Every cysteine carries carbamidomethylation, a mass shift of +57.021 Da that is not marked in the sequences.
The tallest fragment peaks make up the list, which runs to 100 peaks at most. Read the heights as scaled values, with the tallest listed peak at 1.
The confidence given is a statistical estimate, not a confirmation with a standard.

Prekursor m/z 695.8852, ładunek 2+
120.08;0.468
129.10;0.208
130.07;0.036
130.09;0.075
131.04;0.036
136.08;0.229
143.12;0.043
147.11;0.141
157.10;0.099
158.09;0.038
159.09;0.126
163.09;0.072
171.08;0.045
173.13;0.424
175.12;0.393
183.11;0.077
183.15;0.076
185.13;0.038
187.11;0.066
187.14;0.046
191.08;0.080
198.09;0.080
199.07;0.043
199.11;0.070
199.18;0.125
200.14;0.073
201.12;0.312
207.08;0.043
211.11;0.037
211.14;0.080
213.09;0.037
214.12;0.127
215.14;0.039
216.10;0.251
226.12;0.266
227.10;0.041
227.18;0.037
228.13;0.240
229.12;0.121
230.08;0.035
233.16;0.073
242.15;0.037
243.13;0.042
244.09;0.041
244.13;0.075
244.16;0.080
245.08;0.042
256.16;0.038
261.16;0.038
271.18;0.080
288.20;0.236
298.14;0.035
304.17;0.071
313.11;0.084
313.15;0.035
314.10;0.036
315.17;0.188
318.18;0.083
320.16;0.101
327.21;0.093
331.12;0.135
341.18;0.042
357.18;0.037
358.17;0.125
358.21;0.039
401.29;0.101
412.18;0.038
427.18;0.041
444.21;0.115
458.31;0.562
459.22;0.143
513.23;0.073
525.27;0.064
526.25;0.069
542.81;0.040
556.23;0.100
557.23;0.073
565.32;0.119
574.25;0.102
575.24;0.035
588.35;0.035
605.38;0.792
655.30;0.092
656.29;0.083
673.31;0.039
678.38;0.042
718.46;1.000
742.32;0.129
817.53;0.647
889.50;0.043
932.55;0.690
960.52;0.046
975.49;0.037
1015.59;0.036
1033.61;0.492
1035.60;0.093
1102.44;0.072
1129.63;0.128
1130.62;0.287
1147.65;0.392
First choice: [Carbamyl]-SLNTDVLFGLLR
Conf.: confident, 99%
Other possibilities: nothing close
Monoisotopic mass: 1389.7616 Da
Precursor error: -4.1 ppm
Protein: Pre-mRNA-splicing factor ATP-dependent RNA helicase PRP16 (DHX38, Q92620)
Protein positions: 658-669
Protein's organism: Homo sapiens
Residues the ladder does not order: none
Matched peaks:
mz,ion
175.12,y1
288.20,y2
401.29,y3
458.31,y4
605.38,y5
718.46,y6
817.53,y7
932.55,y8
1033.61,y9
1147.65,y10
131.04,b1
244.13,b2
358.17,b3
459.22,b4
574.25,b5
673.31,b6
158.09,y1-NH3
271.18,y2-NH3
588.35,y5-NH3
1015.59,y9-H2O
1129.63,y10-H2O
1130.62,y10-NH3
565.32,y10-H2O(2+)
226.12,b2-H2O
556.23,b5-H2O
655.30,b6-H2O
656.29,b6-NH3
198.09,internal-NT-H2O
199.18,internal-LL-CO
200.14,internal-LN-CO
216.10,internal-NT
227.18,internal-LL
228.13,internal-LN
233.16,internal-LF-CO
261.16,internal-LF
313.11,internal-NTD-H2O
318.18,internal-LFG
331.12,internal-NTD
444.21,internal-LNTD
120.08,Imm-F

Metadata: The sample originates from Homo sapiens. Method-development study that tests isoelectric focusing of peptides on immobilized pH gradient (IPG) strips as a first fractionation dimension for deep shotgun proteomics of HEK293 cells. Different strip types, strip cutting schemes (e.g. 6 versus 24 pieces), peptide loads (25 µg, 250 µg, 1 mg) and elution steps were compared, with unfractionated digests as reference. Sample details: run type: fraction series; strain: HEK293; material: cells; dose: 250 µg peptide; fraction: 01. Proteolysis was carried out with trypsin. Fragmentation: HCD.